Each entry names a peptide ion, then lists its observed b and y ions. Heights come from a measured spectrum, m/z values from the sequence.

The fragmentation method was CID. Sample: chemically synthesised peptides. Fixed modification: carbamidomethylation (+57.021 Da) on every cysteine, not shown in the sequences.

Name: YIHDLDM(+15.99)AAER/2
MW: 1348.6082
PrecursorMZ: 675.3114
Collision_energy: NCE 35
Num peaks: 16
375.199 1 y3
414.214 10 b3
446.236 2 y4
529.241 10 b4
537.238 100 y9^2
593.271 13 y5
642.325 6 b5
708.298 10 y6
757.352 12 b6
821.382 12 y7
904.387 1 b7
936.409 25 y8
975.424 1 b8
1046.461 2 b9
1073.468 10 y9
1175.504 2 b10

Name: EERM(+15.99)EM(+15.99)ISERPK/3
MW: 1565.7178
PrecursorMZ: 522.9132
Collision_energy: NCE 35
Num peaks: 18
200.637 5 y3^2
244.166 5 y2
308.674 12 y5^2
346.139 2 b5^2
365.216 7 y6^2
400.267 10 y3
419.657 12 b6^2
438.734 17 y7^2
476.199 5 b7^2
503.255 5 y8^2
529.309 20 y4
616.341 100 y5
654.824 17 y10^2
662.287 10 b10^2
691.272 7 b5
710.813 5 b11^2
729.425 37 y6
838.307 10 b6

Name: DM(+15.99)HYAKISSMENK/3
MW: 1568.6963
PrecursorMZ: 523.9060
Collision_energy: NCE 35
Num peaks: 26
261.156 38 y2
263.070 10 b2
304.639 2 y5^2
348.155 5 y6^2
381.666 10 b6^2
390.198 10 y3
400.129 10 b3
404.697 7 y7^2
438.208 62 b7^2
468.745 14 y8^2
481.724 17 b8^2
504.263 24 y9^2
563.192 14 b4
585.795 19 y10^2
590.760 10 b10^2
608.271 38 y5
634.229 29 b5
654.324 100 y11^2
655.281 57 b11^2
695.303 81 y6
712.303 21 b12^2
727.842 2 y12^2
762.324 29 b6
808.387 17 y7
875.408 7 b7
1007.519 2 y9

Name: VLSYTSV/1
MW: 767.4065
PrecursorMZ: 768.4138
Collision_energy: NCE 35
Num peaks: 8
300.192 9 b3
306.166 13 y3
463.255 19 b4
469.229 20 y4
556.261 55 y5
564.303 100 b5
651.335 91 b6
669.345 29 y6

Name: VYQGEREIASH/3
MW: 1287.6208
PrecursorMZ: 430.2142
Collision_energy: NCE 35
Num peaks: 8
156.077 2 y1
263.139 12 b2
314.146 2 y3
391.198 4 b3
421.212 2 y7^2
449.723 26 y8^2
513.752 100 y9^2
595.283 19 y10^2

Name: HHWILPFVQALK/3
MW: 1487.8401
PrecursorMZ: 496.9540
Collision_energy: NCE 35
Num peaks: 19
275.125 4 b2
287.648 9 b4^2
344.190 45 b5^2
392.716 6 b6^2
401.745 100 y7^2
458.287 17 y8^2
459.293 4 y4
461.204 4 b3
466.250 6 b7^2
515.785 3 b8^2
558.361 4 y5
574.288 32 b4
579.814 1 b9^2
615.333 2 b10^2
671.875 2 b11^2
687.373 34 b5
705.429 4 y6
802.482 50 y7
915.566 3 y8

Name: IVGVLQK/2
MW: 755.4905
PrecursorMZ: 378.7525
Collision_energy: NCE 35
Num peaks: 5
213.160 32 b2
369.250 2 b4
388.255 3 y3
544.345 100 y5
643.414 7 y6

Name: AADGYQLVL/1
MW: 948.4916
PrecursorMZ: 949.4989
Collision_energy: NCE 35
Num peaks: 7
472.313 3 y4
478.193 2 b5
606.252 7 b6
719.336 34 b7
807.425 8 y7
818.404 100 b8
878.462 1 y8

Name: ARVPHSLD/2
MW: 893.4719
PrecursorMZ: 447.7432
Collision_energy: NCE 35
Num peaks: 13
228.146 6 b2
247.129 7 y2
281.166 28 b5^2
324.682 100 b6^2
327.214 12 b3
334.161 7 y3
381.224 73 b7^2
424.267 4 b4
471.220 4 y4
561.326 54 b5
568.273 10 y5
648.358 15 b6
667.341 4 y6

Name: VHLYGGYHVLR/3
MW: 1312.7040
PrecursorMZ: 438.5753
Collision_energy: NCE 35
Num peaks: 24
175.119 8 y1
237.135 42 b2
257.145 3 b4^2
262.669 11 y4^2
288.203 11 y2
344.200 3 y5^2
350.219 18 b3
372.711 5 y6^2
387.271 16 y3
395.698 4 b7^2
401.222 29 y7^2
464.227 5 b8^2
482.754 40 y8^2
513.282 5 b4
524.330 10 y4
539.296 100 y9^2
570.303 4 b5
607.825 5 y10^2
627.325 4 b6
687.394 1 y5
744.415 4 y6
790.388 7 b7
801.437 16 y7
964.500 3 y8